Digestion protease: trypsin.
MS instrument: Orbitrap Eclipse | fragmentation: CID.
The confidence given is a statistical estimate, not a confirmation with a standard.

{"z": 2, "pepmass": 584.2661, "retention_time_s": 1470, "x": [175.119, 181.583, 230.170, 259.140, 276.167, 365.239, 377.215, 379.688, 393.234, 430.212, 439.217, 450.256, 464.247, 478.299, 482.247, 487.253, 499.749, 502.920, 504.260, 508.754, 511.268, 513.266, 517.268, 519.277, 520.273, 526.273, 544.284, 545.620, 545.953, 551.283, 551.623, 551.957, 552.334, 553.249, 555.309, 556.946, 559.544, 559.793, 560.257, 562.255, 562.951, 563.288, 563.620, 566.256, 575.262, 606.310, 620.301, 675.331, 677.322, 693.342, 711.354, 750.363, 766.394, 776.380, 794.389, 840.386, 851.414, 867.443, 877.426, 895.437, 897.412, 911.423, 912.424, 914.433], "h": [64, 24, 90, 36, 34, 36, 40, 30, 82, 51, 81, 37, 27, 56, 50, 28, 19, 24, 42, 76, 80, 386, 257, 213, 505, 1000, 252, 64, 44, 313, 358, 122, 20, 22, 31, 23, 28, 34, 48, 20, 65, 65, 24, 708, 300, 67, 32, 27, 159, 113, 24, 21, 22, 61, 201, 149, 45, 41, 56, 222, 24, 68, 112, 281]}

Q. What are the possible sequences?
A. (tmt)-YGS(ph)SSTTR (0.98)

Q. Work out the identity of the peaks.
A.
175.119	y1
230.170	tag ion
259.140	y2-17
276.167	y2
365.239	a1
377.215	y3
393.234	b1
450.256	b2
464.247	y4
519.277	b3-98
551.283	y5
575.262	precursor-18^2
606.310	b4-98
620.301	y6-98
677.322	y7-98
693.342	b5-98
794.389	b6-98
895.437	b7-98

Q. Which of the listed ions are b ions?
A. b1 and b2.

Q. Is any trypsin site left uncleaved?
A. None.